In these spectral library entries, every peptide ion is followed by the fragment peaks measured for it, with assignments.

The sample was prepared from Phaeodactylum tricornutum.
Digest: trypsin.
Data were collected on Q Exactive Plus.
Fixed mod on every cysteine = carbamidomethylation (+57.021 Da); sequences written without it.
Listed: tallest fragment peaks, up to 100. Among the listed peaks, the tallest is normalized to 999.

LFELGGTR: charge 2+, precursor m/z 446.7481
68.932	14	?
69.070	22	?
70.066	182	?
71.086	29	?
72.081	101	?
73.047	50	?
74.061	27	immonium T
84.045	25	immonium E-H2O
84.081	77	?
85.102	28	?
86.097	999	immonium L/I
87.055	14	?
88.039	13	?
91.058	82	?
92.057	10	?
101.071	16	?
102.055	32	immonium E
110.071	36	?
112.087	18	immonium R-NH3
113.071	11	?
115.086	16	?
120.081	516	immonium F
129.102	135	?
130.086	19	?
132.080	13	?
136.075	71	?
141.065	11	int(GT-H2O)
141.101	12	?
143.117	35	?
147.112	31	?
149.023	206	?
149.043	25	?
158.092	31	y1-NH3
159.076	12	int(GT)
159.091	11	?
167.033	50	?
167.055	47	?
168.055	15	?
171.112	30	?
173.092	10	?
173.127	12	?
175.118	126	y1
177.101	36	?
185.128	10	?
187.107	10	?
187.143	15	?
197.128	32	?
199.179	16	?
201.122	75	?
204.133	12	?
215.138	21	?
225.042	12	?
225.122	15	?
227.101	13	?
229.117	12	?
233.164	391	a2
242.185	14	?
249.122	34	int(FE-CO)
259.140	18	y2-NH3
261.159	133	b2
274.186	16	?
277.117	55	int(FE)
284.195	14	?
288.201	14	?
301.168	17	?
316.160	16	y3-NH3
333.188	22	y3
342.015	22	?
343.011	12	?
355.170	17	?
359.027	61	?
360.027	158	?
361.025	122	?
373.182	33	y4-NH3
375.233	25	?
390.207	209	?
472.261	10	?
486.264	20	y5-NH3
503.291	218	?
504.285	52	?
601.327	71	?
614.323	46	y6-H2O
615.318	19	?
632.333	338	y6
700.394	22	?
779.401	96	y7
815.419	29	?
Est. probability: 0.99

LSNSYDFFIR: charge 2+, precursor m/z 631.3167
87.056	250	immonium N
87.100	94	?
88.040	73	immonium D
101.071	96	?
102.055	110	?
104.053	60	?
110.071	71	?
112.087	48	immonium R-NH3
115.087	43	?
116.070	44	?
120.081	591	immonium F
125.107	45	?
129.066	54	?
129.102	217	?
130.086	84	?
136.075	391	immonium Y
141.102	49	?
143.118	418	?
147.112	85	?
155.117	80	?
157.060	58	?
157.133	113	?
158.092	63	y1-NH3
159.091	89	?
169.133	66	?
171.112	999	?
173.128	318	a2
174.086	88	?
175.119	670	y1
177.102	96	?
183.112	99	b2-H2O
185.128	134	?
185.164	256	?
197.128	93	?
201.086	72	?
201.123	581	b2
202.081	158	?
205.096	56	?
213.087	46	?
213.159	181	?
215.139	88	?
221.128	63	?
223.106	61	?
225.159	240	?
229.116	156	?
233.164	174	?
239.175	46	?
242.149	128	?
244.088	48	?
246.155	85	?
261.159	114	?
263.102	49	?
270.180	508	?
271.103	63	?
271.180	93	?
278.113	43	?
284.196	211	?
288.202	192	y2
297.154	42	b3-H2O
320.123	94	?
355.232	136	?
355.271	49	?
358.160	98	?
359.238	53	?
378.693	64	?
402.245	68	?
407.154	52	?
435.269	134	y3
445.250	53	?
472.323	51	?
477.242	45	?
520.236	73	?
531.288	54	?
582.338	484	y4
635.385	384	?
659.343	118	?
693.365	73	?
697.364	359	y5
742.383	42	?
750.412	76	?
756.381	170	?
772.426	58	?
807.433	602	?
809.425	100	?
843.435	74	?
860.427	275	y6
878.469	732	?
889.484	176	?
902.495	51	?
947.457	297	y7
957.442	48	?
991.554	485	?
1016.465	41	?
1044.478	81	y8-NH3
1061.505	271	y8
1090.625	114	?
1130.524	45	y9-H2O
1131.508	95	y9-NH3
1132.496	44	?
1148.535	273	y9
Est. probability: 0.99

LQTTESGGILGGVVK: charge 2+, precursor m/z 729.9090
101.071	103	immonium Q
102.055	89	immonium E
110.071	73	?
120.080	277	?
127.086	38	?
129.066	32	?
129.102	387	y1-H2O
130.086	132	y1-NH3
131.117	690	?
136.075	165	?
141.066	32	?
143.117	59	int(GI-CO)
147.112	239	y1
155.081	58	?
157.096	45	int(GV)
159.076	70	?
159.091	37	?
169.133	71	?
171.112	61	int(GI)
173.128	37	?
175.119	129	?
177.101	75	?
185.091	170	int(TT-H2O)
186.122	35	?
187.143	50	?
195.075	30	?
197.127	76	?
200.102	63	?
201.122	48	?
203.102	76	int(TT)
204.133	56	?
208.096	120	?
212.102	81	int(QT-H2O)
213.086	90	int(TE-H2O)
214.118	82	int(GGV)
214.153	89	a2
215.138	66	?
219.148	38	?
225.122	405	b2-NH3
226.122	33	?
228.133	46	int(GGI)
230.112	96	int(QT)
231.096	44	int(TE)
242.149	999	b2
246.180	189	y2
247.143	35	?
255.108	35	?
262.150	71	?
267.148	47	?
270.107	47	?
276.171	58	?
278.113	39	?
288.201	31	?
295.140	42	?
296.122	48	?
299.170	41	?
299.207	36	?
308.158	36	?
313.186	57	int(GGVV)
314.133	83	?
315.165	47	int(SGGI)
325.186	78	b3-H2O
326.169	60	b3-NH3
327.201	44	int(LGGV)
341.147	33	?
343.196	162	b3
345.249	41	y3
391.195	32	?
402.270	153	y4
426.236	39	b4-H2O
428.253	35	?
459.291	420	y5
555.276	34	b5-H2O
568.895	32	?
572.374	341	y6
592.267	31	?
613.367	36	?
618.294	51	?
628.292	49	?
641.363	45	?
655.357	54	?
664.364	67	y14-H2O^2
685.460	54	y7
712.398	37	?
720.890	36	?
742.485	127	y8
799.501	283	y9
844.451	45	?
886.531	516	y10
915.359	41	?
934.589	41	?
972.493	41	?
997.570	68	y11-H2O
1015.574	249	y11
1116.623	295	y12
1181.646	31	?
1199.652	54	y13-H2O
1200.671	31	?
1217.669	621	y13
1328.706	45	y14-NH3
Est. probability: 0.99